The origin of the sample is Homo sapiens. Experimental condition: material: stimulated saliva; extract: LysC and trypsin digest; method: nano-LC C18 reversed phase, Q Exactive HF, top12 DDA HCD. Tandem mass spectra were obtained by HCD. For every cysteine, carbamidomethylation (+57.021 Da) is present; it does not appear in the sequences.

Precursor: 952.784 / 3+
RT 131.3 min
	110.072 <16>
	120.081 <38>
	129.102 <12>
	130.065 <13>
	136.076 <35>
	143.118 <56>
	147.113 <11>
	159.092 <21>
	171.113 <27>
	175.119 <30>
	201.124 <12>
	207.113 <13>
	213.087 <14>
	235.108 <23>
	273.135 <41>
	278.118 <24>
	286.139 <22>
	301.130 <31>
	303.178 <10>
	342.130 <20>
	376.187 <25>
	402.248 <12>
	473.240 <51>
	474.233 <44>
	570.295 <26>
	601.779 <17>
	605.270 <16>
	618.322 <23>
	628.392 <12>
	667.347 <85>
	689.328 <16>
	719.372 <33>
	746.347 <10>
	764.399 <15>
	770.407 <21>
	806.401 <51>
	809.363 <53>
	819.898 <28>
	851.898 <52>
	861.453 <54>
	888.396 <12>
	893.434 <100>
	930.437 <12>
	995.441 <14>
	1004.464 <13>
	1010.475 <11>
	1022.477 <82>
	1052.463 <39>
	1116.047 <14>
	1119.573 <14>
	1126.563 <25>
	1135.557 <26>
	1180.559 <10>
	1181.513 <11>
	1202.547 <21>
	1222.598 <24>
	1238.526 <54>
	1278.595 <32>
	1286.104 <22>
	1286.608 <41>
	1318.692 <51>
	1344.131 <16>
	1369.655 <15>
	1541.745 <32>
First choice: AVDPDEPIHGPPFDFSLESSTSEVQR 0.99
Mods: none; Theoretical neutral mass: 2855.3250 Da; Protein match: Desmocollin-2 (DSC2, Q02487); Location: 596-621; Taxon: Homo sapiens; Precursor neutral mass: 2855.330 Da; Order not fixed by the main ion series: A1-V2, P4-I8, H9-D14, S22-E23
Peaks accounted for:
- 110.072: immonium H
- 120.081: immonium F
- 143.118: a2
- 171.113: b2
- 175.119: y1
- 286.139: b3
- 303.178: y2
- 342.130: int. PDE
- 402.248: y3
- 618.322: y5
- 689.328: int. PDEPIH
- 719.372: y6
- 806.401: y7
- 893.434: y8
- 1004.464: y9-H2O
- 1010.475: y18++
- 1022.477: y9
- 1135.557: y10
- 1222.598: y11
- 1286.104: y23++
- 1286.608: y23++ isotope
- 1369.655: y12